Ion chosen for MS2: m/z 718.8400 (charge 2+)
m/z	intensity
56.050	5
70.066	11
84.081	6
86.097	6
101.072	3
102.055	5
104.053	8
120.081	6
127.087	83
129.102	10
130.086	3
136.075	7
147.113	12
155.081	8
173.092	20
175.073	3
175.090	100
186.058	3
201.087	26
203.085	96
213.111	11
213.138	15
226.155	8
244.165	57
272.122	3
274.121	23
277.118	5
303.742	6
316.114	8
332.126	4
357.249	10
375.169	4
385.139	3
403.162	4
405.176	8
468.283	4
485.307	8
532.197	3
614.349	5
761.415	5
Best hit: AMAEDGTFEQLPK, probability 99%
Intensity explained: 75%; Protein match: Small ribosomal subunit protein uS2 (rpsB, A0A3F3H1K1); Location: 119-131; Organism: Fructobacillus tropaeoli; Precursor neutral mass: 1435.665 Da; Order not fixed by the main ion series: A1-M2, D5-T7
Peak annotations:
56.050	5	unassigned
70.066	11	imm. P
84.081	6	imm. K-17
86.097	6	imm. L/I
101.072	3	imm. Q
102.055	5	imm. E
104.053	8	imm. M
120.081	6	imm. F
127.087	83	unassigned
129.102	10	y1-18
130.086	3	y1-17
136.075	7	unassigned
147.113	12	y1
155.081	8	unassigned
173.092	20	internal AE-28
175.073	3	unassigned
175.090	100	a2
186.058	3	unassigned
201.087	26	internal AE
203.085	96	b2
213.111	11	unassigned
213.138	15	unassigned
226.155	8	y2-18
244.165	57	y2
272.122	3	unassigned
274.121	23	b3
277.118	5	internal FE
303.742	6	unassigned
316.114	8	internal AED
332.126	4	internal MAE
357.249	10	y3
375.169	4	a4
385.139	3	unassigned
403.162	4	b4
405.176	8	internal FEQ
468.283	4	y4-17
485.307	8	y4
532.197	3	unassigned
614.349	5	y5
761.415	5	y6

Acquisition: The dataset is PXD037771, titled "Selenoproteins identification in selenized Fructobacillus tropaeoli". Sample: Fructobacillus tropaeoli. The study examines how the lactic acid bacterium Fructobacillus tropaeoli CRL 2034 makes selenoproteins. Cells were grown with 0 or 5 ppm selenium, and their cell-free extracts were separated by size-exclusion chromatography with selenium detection by ICP-MS. The main selenium peak was then digested and analysed by shotgun proteomics. Sample conditions: strain: CRL 2034; material: cell-free extract; medium: MRSf; time: 24 h growth; extract: size-exclusion chromatography selenium peak fraction, trypsin digest. Proteolytic enzyme: trypsin. Acquisition: HCD on Q Exactive HF.